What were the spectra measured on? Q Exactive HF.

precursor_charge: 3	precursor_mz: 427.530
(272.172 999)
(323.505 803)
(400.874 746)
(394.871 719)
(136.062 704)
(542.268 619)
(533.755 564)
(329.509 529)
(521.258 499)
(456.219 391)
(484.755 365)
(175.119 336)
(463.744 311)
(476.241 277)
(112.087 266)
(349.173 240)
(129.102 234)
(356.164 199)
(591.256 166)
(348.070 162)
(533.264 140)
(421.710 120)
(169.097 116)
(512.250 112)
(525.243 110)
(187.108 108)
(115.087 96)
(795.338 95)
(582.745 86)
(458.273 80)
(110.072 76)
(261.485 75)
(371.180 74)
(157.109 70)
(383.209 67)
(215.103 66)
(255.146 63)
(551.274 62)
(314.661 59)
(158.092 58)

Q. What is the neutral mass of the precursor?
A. Evaluating 3 × (m/z − 1.00728) gives 1279.568 Da.

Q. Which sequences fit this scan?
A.
#1 VDGERERS(ph)PR - 0.99

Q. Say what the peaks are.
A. 112.09 = imm. R-NH3, 157.11 = y1-H2O, 158.09 = y1-NH3, 175.12 = y1, 187.11 = a2, 215.10 = b2, 255.15 = y2-NH3, 272.17 = y2, 356.16 = y8+++, 394.87 = precursor-H3PO4+++, 421.71 = b7++, 456.22 = b8-H3PO4++, 484.76 = y8-H3PO4++, 542.27 = y9-H3PO4++, 582.75 = y9-NH3++, 591.26 = y9++